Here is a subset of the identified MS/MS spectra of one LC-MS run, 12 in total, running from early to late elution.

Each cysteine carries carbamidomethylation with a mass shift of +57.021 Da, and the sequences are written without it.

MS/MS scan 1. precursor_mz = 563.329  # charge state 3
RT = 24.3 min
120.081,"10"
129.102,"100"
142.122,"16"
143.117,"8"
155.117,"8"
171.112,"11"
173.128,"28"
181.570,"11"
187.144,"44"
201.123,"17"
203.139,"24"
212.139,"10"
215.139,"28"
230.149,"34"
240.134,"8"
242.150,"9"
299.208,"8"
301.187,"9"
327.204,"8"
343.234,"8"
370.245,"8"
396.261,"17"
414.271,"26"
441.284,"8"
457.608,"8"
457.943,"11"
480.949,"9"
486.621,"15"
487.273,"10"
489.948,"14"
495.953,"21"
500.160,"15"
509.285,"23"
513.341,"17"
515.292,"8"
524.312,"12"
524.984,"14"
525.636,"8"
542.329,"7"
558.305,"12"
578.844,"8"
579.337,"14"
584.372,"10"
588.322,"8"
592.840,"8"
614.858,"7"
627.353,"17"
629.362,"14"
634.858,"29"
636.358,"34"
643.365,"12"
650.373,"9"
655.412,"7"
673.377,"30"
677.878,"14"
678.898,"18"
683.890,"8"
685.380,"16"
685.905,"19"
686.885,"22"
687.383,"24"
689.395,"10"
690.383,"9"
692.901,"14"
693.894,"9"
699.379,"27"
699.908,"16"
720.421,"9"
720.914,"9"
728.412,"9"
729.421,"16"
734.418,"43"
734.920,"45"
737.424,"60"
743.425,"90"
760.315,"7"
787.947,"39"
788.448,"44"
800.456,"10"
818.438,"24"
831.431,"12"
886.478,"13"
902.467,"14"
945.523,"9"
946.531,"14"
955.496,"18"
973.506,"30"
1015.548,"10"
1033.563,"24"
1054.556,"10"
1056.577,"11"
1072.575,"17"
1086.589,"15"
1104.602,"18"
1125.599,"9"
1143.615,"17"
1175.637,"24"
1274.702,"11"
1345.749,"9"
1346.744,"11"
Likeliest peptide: ITKAVAASKERSGVSLA, high, 99%
PTMs: none; Formula: C72H130N22O24; Intensity explained: 44%; Backbone bonds with an ion: 13 of 16; Precursor neutral mass: 1686.965 Da
Interpreted peaks: b(15)^2+ (743.425), y(15)^2+ (737.424), b(15)-H2O^2+ 13C (734.920), y(16)^2+ 13C (788.448), a(2) (187.144), b(15)-H2O^2+ (734.418), y(16)^2+ (787.947), y(14)^2+ (673.377), b(2) (215.139), b(4) (414.271), y(10) (1033.563), y(2) (203.139), y(12) (1175.637), y(8) (818.438), y(11) (1104.602), b(5) (513.341), b(4)-H2O (396.261), b(14)^2+ (699.908), y(11)-H2O (1086.589), y(9) (946.531), y(14) 13C (1346.744), y(13) (1274.702), y(7) (689.395), b(6) (584.372), y(10)-H2O (1015.548), internal AVA (242.150), internal TKA (301.187), y(14) (1345.749), b(13)^2+ (650.373), y(15)-H2O^2+ (728.412), b(3) (343.234), y(12)^2+ (588.322), internal KAV (299.208), internal KAVA (370.245), y(16)^3+ (525.636), b(7) (655.412)

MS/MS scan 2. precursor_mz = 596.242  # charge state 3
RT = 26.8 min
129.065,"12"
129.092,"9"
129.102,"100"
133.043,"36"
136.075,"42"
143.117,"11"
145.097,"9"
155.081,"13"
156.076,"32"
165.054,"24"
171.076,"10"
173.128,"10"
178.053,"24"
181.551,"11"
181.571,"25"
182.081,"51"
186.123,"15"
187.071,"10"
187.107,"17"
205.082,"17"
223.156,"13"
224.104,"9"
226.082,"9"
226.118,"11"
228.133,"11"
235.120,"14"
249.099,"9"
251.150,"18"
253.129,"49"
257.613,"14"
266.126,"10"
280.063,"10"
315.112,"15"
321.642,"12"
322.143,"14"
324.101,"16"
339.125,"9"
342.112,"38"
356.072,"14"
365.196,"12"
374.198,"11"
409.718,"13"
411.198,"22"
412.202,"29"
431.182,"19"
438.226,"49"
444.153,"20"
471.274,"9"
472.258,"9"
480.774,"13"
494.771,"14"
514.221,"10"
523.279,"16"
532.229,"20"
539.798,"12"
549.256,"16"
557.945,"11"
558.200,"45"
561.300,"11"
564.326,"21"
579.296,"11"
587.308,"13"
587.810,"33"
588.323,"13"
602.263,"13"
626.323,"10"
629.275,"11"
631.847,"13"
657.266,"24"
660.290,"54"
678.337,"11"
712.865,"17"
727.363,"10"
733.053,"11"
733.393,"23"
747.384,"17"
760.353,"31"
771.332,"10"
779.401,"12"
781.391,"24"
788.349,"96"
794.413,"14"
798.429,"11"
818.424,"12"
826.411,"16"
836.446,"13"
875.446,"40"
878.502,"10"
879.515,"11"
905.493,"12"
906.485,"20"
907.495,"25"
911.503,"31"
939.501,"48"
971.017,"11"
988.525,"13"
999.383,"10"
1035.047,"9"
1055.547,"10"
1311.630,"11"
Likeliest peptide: RCNTQQPGCENVCY via the M+1 peak, fairly high, 90%
PTMs: only the fixed ones; Formula: C69H108N24O26S3; Intensity explained: 23%; Backbone bonds with an ion: 6 of 13; Protein's organism: Homo sapiens; Precursor neutral mass: 1785.704 Da (M+1 peak)
Interpreted peaks: b(6) (788.349), b(5) (660.290), y(1) (182.081), immonium Y (136.075), y(2) (342.112), immonium C(cam) (133.043), a(6) (760.353), b(4) (532.229), b(3) (431.182), y(2)-H2O (324.101), b(4)-H2O^2+ (257.613), b(5)-H2O^2+ 13C (322.143), b(5)-H2O^2+ (321.642), b(4)-H2O (514.221)

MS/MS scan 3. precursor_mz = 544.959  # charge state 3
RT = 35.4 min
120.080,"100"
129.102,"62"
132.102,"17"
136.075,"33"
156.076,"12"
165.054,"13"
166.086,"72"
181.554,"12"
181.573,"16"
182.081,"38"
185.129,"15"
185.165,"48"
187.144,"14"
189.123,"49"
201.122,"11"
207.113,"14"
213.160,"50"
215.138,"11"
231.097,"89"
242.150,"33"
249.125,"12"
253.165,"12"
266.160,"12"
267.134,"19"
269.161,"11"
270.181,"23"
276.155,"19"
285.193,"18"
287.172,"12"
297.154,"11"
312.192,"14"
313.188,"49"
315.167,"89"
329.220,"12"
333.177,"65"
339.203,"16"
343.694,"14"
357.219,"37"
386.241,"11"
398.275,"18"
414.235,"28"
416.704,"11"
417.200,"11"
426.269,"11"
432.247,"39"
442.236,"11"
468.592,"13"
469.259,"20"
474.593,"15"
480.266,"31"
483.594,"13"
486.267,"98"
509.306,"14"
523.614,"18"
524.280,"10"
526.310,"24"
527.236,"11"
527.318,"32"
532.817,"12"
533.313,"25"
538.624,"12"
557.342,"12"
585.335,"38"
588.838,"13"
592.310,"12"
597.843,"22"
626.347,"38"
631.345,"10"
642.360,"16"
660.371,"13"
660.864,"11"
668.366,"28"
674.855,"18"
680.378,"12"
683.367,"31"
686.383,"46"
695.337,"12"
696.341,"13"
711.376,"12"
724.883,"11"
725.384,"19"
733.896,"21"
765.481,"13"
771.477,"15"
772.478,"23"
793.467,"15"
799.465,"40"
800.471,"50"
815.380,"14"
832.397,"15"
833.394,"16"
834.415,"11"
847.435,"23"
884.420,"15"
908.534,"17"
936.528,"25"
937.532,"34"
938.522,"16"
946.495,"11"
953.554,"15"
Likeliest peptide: RTVEVTLHKEGNTF via the M+2 peak, high, 99%
PTMs: none; Formula: C71H115N21O23; Intensity explained: 37%; Backbone bonds with an ion: 9 of 13; Protein's organism: Homo sapiens; Precursor neutral mass: 1631.855 Da (M+2 peak)
Interpreted peaks: immonium F (120.080), b(4) (486.267), internal KEG (315.167), y(1) (166.086), b(7) 13C (800.471), b(6) (686.383), b(7) (799.465), b(5) (585.335), b(3) (357.219), b(8) 13C (937.532), b(6)-H2O (668.366), b(8) (936.528), a(7) 13C (772.478), b(13)-NH3^2+ 13C (725.384), y(2) (267.134), a(8) (908.534), y(7) 13C (833.394), a(7) (771.477), y(7) (832.397), y(7)-NH3 (815.380), b(6)^2+ (343.694), y(6) 13C (696.341), a(5) (557.342), y(6) (695.337), b(9)^2+ (532.817), y(2)-H2O (249.125), internal KEG-H2O (297.154), b(13)-NH3^2+ (724.883), y(7)^2+ (416.704)

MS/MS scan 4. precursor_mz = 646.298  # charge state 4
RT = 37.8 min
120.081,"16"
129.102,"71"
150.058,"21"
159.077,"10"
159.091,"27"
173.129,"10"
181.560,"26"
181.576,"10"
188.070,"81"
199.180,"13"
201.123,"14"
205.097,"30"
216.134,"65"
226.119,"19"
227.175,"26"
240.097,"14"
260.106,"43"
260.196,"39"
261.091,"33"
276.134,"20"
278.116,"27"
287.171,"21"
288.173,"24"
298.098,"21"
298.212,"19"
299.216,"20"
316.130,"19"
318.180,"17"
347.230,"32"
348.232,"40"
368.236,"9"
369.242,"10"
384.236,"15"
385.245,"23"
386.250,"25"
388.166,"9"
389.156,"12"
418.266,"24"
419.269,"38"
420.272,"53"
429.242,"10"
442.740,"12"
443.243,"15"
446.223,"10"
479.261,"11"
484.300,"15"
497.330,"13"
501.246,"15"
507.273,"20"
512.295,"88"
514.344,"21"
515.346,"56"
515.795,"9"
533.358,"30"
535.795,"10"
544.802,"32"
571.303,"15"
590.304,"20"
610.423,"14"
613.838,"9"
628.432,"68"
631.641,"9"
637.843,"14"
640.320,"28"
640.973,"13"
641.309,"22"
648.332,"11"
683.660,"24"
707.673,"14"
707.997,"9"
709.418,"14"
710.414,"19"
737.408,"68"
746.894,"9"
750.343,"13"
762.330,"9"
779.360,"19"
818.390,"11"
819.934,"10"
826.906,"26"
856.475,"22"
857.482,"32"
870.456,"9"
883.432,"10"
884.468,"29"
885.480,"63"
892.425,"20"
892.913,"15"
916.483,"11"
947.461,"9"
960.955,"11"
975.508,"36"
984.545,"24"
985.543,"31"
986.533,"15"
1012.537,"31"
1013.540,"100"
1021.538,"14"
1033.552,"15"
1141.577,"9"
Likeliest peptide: KEIRSQLESHSDQNMHQAEEW, fairly high, 90%
PTMs: none; Formula: C107H164N34O39S; Intensity explained: 11%; Backbone bonds with an ion: 8 of 20; Protein's organism: Homo sapiens; Precursor neutral mass: 2581.163 Da
Interpreted peaks: y(1) (205.097), immonium W (159.091), b(14)^2+ (826.906), b(17)^3+ (683.660), b(8) (984.545), b(16)^3+ 13C (641.309), b(15)^2+ (892.425), y(2)-H2O (316.130), b(19)^3+ (750.343), b(16)^3+ (640.973), b(16)^2+ (960.955), b(14)-NH3^2+ (818.390), b(11)^2+ (648.332), b(15)-H2O^2+ (883.432)

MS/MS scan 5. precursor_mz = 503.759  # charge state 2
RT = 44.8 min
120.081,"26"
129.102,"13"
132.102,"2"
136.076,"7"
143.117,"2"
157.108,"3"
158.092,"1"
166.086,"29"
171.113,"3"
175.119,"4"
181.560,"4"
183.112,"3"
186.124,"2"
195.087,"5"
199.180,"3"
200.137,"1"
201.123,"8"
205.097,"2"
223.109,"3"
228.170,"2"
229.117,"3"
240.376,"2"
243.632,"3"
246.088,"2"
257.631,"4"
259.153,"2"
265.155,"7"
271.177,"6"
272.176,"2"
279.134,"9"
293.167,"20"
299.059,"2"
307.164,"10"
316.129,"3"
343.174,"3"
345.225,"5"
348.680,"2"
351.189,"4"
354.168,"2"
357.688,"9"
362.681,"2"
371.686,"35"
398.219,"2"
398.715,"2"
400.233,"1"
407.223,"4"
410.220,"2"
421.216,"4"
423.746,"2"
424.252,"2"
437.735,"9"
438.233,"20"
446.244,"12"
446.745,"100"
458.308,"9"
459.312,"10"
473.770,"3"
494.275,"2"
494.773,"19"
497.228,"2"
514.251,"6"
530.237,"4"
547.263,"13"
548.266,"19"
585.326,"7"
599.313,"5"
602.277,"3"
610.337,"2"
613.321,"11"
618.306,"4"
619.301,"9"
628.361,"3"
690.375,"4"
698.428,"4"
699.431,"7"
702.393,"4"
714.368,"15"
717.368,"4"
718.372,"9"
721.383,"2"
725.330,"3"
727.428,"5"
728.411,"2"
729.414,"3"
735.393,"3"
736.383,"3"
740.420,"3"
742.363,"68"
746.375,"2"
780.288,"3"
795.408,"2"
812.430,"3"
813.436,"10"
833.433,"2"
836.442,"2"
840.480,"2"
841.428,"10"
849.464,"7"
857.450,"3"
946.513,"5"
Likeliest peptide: GHRYVEVF, high, 99%
PTMs: none; Formula: C47H67N13O12; Intensity explained: 37%; Backbone bonds with an ion: 6 of 7; Precursor neutral mass: 1005.503 Da
Interpreted peaks: b(6) (742.363), b(6)^2+ (371.686), y(1) (166.086), immonium F (120.081), a(6) (714.368), b(5) (613.321), b(5)^2+ (307.164), b(7) (841.428), a(7) (813.436), immonium Y (136.076), y(2) (265.155), a(5) (585.326), b(4) (514.251), b(2) (195.087), b(7)^2+ (421.216), b(3) (351.189), b(4)^2+ (257.631), b(6)-NH3 (725.330), y(6) (812.430), b(4)-NH3 (497.228), y(6)-NH3 (795.408), b(6)-H2O^2+ (362.681)

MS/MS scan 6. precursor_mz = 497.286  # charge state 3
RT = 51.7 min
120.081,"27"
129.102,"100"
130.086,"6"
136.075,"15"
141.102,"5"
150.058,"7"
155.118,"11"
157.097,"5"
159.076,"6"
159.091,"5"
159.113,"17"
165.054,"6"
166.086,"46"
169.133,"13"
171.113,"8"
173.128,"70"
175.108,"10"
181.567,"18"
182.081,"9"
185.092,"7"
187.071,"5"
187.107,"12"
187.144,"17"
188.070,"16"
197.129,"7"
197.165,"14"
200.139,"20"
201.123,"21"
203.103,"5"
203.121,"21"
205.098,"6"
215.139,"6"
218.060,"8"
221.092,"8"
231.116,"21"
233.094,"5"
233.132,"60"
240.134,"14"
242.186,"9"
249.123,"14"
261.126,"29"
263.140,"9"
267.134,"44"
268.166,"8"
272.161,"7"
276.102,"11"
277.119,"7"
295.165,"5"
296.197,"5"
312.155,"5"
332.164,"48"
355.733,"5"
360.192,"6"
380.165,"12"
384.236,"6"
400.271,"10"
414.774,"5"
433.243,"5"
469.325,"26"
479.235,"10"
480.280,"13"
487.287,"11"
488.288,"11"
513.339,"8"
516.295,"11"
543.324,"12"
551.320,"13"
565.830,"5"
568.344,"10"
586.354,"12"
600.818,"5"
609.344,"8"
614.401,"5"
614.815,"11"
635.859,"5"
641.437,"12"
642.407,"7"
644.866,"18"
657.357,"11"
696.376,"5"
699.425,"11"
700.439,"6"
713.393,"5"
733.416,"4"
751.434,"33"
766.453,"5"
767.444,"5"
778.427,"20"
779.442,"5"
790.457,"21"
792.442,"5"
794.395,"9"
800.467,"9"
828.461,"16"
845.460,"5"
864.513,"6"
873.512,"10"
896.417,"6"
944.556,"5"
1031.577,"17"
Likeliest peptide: SIASVSASQKIREL via the M+1 peak, fairly high, 90%
PTMs: none; Formula: C63H113N19O22; Intensity explained: 13%; Backbone bonds with an ion: 6 of 13; Protein's organism: Homo sapiens; Precursor neutral mass: 1488.836 Da (M+1 peak)
Interpreted peaks: a(2) (173.128), b(2) (201.123), y(12)^2+ (644.866), y(9) (1031.577), y(9)^2+ (516.295), y(7) (873.512), y(11)^2+ (609.344), b(3) (272.161), y(10)^2+ (565.830), y(8) (944.556), y(12)-H2O^2+ (635.859)

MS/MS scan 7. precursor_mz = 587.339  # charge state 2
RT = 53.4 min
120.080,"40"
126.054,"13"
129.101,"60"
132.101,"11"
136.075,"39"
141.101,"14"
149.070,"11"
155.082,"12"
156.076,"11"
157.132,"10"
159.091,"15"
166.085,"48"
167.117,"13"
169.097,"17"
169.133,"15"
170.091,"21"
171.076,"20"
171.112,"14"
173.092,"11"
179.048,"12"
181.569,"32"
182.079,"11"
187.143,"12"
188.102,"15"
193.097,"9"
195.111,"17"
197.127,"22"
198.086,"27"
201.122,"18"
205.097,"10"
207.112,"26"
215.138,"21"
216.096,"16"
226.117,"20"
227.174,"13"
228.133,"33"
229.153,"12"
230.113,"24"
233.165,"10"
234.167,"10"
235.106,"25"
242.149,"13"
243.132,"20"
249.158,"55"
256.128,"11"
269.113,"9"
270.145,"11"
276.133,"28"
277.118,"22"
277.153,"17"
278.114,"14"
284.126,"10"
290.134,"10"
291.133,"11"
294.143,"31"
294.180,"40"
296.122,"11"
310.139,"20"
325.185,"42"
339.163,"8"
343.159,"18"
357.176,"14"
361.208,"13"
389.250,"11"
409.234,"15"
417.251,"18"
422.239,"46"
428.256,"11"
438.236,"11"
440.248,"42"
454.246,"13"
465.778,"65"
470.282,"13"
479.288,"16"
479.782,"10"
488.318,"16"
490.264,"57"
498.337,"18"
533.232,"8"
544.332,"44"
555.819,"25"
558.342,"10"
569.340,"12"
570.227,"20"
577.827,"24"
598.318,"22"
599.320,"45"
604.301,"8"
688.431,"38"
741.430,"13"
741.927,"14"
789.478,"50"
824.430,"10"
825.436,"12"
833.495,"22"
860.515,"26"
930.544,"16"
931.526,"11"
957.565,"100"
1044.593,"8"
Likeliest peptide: QSPATTVVRTL via the M+1 peak, high, 99%
PTMs: none; Formula: C50H89N15O17; Intensity explained: 19%; Backbone bonds with an ion: 8 of 10; Protein's organism: Homo sapiens; Precursor neutral mass: 1172.663 Da (M+1 peak)
Interpreted peaks: y(9) (957.565), y(7) (789.478), y(6) (688.431), b(2)-H2O (198.086), y(8) (860.515), parent-H2O^2+ (577.827), y(2)-H2O (215.138), b(2) (216.096), y(4) (488.318), y(9)^2+ (479.288), a(2) (188.102), y(9)-H2O^2+ (470.282), b(3)-NH3 (296.122), y(3) (389.250), y(1) (132.101), y(10) (1044.593)

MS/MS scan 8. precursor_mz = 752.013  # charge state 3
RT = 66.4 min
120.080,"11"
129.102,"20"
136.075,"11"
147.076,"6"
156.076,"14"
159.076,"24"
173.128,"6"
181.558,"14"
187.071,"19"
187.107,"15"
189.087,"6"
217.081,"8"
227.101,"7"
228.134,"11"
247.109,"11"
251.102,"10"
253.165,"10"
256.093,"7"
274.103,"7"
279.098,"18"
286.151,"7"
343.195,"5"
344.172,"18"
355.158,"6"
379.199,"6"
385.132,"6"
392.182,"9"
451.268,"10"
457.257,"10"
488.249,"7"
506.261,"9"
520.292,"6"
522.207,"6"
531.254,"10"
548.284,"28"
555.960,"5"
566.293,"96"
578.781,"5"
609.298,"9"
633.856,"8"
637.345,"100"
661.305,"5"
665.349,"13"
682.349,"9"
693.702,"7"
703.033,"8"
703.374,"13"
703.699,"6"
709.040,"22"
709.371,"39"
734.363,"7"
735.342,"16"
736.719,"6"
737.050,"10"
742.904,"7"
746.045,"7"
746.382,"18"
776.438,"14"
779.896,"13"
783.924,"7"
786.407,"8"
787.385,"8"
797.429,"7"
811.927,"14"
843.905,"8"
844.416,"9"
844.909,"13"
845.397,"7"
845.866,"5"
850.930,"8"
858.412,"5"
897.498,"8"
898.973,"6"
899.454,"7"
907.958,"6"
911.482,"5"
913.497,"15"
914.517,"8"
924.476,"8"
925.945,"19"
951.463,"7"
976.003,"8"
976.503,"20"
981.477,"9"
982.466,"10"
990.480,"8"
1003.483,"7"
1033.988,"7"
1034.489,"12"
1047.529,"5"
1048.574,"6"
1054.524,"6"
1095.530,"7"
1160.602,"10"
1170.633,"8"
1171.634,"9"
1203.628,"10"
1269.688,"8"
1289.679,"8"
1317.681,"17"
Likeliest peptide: DASEYECEVEKHGRGQVLF via the M+1 peak, high, 99%
PTMs: only the fixed ones; Formula: C96H145N27O34S; Intensity explained: 19%; Backbone bonds with an ion: 10 of 18; Protein's organism: Homo sapiens; Precursor neutral mass: 2253.017 Da (M+1 peak)
Interpreted peaks: a(2) (159.076), y(15)^2+ (925.945), b(2) (187.071), y(8) (913.497), y(7) (776.438), y(13)^2+ (779.896), y(17)^2+ 13C (1034.489), immonium Y (136.075), immonium F (120.080), y(8)^2+ (457.257), y(10) 13C (1171.634), y(14)^2+ (844.416), y(16)-H2O^2+ (981.477), y(11) (1269.688), y(16)^2+ (990.480), y(10) (1170.633), b(3)-H2O (256.093), y(17)^2+ (1033.988), b(3) (274.103), b(4)-H2O (385.132), b(14)^2+ (845.866)

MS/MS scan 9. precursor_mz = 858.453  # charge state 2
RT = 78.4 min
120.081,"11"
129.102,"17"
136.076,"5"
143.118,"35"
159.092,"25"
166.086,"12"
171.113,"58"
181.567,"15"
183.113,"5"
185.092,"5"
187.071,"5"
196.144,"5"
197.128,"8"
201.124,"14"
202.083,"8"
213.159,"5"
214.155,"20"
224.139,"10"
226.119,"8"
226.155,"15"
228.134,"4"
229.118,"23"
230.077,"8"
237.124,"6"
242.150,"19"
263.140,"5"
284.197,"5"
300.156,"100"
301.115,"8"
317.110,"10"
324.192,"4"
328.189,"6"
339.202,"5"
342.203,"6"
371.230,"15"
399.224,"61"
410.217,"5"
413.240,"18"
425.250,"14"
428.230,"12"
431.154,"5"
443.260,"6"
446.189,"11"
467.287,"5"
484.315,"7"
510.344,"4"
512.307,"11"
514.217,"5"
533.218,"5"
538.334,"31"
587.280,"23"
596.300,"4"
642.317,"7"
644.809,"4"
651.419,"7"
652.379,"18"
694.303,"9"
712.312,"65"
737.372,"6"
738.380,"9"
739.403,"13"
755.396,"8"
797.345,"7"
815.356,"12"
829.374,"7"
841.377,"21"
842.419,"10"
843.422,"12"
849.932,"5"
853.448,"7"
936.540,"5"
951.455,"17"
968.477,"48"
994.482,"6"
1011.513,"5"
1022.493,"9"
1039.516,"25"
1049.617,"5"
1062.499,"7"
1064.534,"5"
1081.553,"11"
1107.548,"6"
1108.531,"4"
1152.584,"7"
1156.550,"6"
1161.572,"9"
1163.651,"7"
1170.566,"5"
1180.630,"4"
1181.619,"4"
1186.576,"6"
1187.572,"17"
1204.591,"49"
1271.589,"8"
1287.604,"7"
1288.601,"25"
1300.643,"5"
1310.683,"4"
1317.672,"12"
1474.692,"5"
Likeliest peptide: AVEVLPKAGALNSNDAF, high, 99%
PTMs: none; Formula: C76H122N20O25; Intensity explained: 40%; Backbone bonds with an ion: 8 of 16; Protein's organism: Homo sapiens; Precursor neutral mass: 1714.891 Da
Interpreted peaks: b(3) (300.156), b(4) (399.224), b(2) (171.113), y(12) (1204.591), a(2) (143.118), internal PKAGAL (538.334), internal GAL (242.150), y(12)-NH3 (1187.572), a(4) (371.230), internal PKAGA (425.250), y(13) (1317.672), y(1) (166.086), immonium F (120.081), b(5) (512.307), internal SND (317.110), internal NDA (301.115), a(5) (484.315), internal EVL (342.203), y(12)-H2O (1186.576), internal VEV (328.189), y(11) (1107.548), y(2) (237.124), b(10) (936.540), y(13)-NH3 (1300.643), parent-NH3^2+ (849.932), internal NSND (431.154), internal EVL-H2O (324.192)

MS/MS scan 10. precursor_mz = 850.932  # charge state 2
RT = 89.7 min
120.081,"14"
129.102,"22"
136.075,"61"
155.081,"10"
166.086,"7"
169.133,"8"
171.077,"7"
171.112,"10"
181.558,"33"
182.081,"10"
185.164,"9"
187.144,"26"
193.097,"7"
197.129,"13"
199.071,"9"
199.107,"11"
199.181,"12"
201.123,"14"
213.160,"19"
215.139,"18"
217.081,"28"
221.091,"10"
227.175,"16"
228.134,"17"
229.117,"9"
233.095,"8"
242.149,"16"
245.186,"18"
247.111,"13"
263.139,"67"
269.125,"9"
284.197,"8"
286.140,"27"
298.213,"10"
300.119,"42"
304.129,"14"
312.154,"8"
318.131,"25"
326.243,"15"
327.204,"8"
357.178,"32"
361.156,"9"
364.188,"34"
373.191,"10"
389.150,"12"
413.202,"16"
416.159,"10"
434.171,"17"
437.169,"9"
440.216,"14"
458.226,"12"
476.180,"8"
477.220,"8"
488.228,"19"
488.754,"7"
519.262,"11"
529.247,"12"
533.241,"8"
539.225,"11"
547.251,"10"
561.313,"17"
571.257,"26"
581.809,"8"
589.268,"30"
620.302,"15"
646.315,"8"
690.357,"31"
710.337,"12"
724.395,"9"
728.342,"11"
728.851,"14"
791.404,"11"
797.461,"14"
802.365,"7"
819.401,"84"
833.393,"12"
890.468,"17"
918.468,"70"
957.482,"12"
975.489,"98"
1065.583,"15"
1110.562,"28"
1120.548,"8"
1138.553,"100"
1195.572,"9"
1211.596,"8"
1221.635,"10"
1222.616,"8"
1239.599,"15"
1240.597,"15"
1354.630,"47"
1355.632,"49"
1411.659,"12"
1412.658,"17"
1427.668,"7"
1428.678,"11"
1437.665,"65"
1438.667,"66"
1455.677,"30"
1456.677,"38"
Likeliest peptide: RQYLEEVGYTDTIL via the M+1 peak, high, 99%
PTMs: none; Formula: C76H118N18O26; Intensity explained: 51%; Backbone bonds with an ion: 9 of 13; Protein's organism: Homo sapiens; Precursor neutral mass: 1699.849 Da (M+1 peak)
Interpreted peaks: b(9) (1138.553), b(8) (975.489), b(6) (819.401), b(7) (918.468), b(12)-H2O 13C (1438.667), b(12)-H2O (1437.665), immonium Y (136.075), b(11) 13C (1355.632), b(11) (1354.630), internal TDT-H2O (300.119), b(12) 13C (1456.677), b(5) (690.357), b(12) (1455.677), a(9) (1110.562), internal EVG (286.140), internal TDT (318.131), y(2) (245.186), b(4) (561.313), a(7) (890.468), y(2)-H2O (227.175), b(10)^2+ (620.302), b(10) 13C (1240.597), b(10) (1239.599), b(8)-H2O (957.482), b(12)^2+ (728.342), a(6) (791.404), internal GYTD (437.169), b(9)-H2O (1120.548)

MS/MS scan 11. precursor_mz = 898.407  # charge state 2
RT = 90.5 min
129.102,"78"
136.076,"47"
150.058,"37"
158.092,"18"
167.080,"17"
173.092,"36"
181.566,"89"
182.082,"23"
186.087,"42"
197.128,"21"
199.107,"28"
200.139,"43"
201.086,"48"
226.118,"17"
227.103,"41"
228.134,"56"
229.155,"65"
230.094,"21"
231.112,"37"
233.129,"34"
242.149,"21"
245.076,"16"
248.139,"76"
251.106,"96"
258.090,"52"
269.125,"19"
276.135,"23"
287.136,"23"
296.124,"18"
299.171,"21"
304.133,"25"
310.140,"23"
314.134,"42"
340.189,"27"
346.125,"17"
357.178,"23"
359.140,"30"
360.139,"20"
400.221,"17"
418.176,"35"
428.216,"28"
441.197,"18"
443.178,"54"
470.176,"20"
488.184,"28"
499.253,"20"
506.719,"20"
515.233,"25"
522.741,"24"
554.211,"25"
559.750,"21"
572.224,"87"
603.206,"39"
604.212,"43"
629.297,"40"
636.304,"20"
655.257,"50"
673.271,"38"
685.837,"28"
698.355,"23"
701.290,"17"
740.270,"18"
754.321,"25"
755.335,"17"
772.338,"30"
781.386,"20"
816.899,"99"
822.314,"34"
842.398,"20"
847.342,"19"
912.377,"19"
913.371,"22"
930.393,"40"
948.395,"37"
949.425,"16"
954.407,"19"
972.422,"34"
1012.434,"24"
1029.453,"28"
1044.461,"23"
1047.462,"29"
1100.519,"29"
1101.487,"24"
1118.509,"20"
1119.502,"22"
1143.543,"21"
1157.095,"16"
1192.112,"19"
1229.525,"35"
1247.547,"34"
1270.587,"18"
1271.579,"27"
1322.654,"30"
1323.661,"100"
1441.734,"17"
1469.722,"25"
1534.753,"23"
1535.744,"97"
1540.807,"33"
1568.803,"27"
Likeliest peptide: QFPTDEETVAEINATM, high, 99%
PTMs: none; Formula: C76H118N18O30S; Intensity explained: 17%; Backbone bonds with an ion: 8 of 15; Protein's organism: Homo sapiens; Precursor neutral mass: 1794.799 Da
Interpreted peaks: y(2) (251.106), a(2) (248.139), b(8)-H2O (930.393), y(1) (150.058), b(8) (948.395), y(4)-H2O (418.176), b(11)-H2O (1229.525), b(11) (1247.547), b(9) (1047.462), b(9)-H2O (1029.453), y(3)-H2O (304.133), b(10)-NH3 (1101.487), b(2) (276.135), b(10) (1118.509), b(7) (847.342)

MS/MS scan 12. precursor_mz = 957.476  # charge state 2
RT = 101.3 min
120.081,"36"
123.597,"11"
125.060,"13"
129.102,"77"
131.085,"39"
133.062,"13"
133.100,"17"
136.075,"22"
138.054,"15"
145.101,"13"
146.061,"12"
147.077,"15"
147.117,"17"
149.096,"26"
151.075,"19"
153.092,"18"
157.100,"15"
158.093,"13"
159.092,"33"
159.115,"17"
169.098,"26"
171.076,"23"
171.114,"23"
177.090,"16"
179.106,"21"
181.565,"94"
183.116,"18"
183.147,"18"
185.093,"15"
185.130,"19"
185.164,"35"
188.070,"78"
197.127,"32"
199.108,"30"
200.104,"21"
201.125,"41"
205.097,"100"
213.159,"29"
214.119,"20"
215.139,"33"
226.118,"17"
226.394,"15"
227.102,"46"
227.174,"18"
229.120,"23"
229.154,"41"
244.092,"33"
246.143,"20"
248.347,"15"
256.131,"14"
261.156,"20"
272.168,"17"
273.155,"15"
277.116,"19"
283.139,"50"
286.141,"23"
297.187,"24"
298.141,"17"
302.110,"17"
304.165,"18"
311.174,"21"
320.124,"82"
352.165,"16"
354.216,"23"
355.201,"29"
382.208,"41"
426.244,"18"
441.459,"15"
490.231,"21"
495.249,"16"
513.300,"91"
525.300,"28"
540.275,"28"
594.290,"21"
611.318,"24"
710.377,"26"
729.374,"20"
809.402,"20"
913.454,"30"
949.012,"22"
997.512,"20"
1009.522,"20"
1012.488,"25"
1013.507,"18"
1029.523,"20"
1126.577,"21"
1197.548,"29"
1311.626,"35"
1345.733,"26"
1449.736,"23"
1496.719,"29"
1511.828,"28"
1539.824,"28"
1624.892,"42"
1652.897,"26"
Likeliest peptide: NAPTGVAVDSNGNIIVADW via the M+1 peak, fairly high, 90%
PTMs: none; Formula: C83H129N23O29; Intensity explained: 17%; Backbone bonds with an ion: 8 of 18; Precursor neutral mass: 1912.937 Da (M+1 peak)
Interpreted peaks: y(1) (205.097), y(2) (320.124), b(3) (283.139), immonium W (159.092), b(13) (1197.548), b(6) (540.275), b(8) (710.377), b(7) (611.318), b(7)-NH3 (594.290), y(4) (490.231), y(2)-H2O (302.110), a(2) (158.093)

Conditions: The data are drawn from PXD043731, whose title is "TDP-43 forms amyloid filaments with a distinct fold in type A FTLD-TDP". In terms of species, the sample is from Homo sapiens. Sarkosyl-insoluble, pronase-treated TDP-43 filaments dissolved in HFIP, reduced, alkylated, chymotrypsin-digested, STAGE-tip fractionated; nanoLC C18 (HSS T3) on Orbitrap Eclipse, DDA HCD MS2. Enzyme used for proteolysis: chymotrypsin. Instrument = Orbitrap Eclipse; fragmentation = HCD.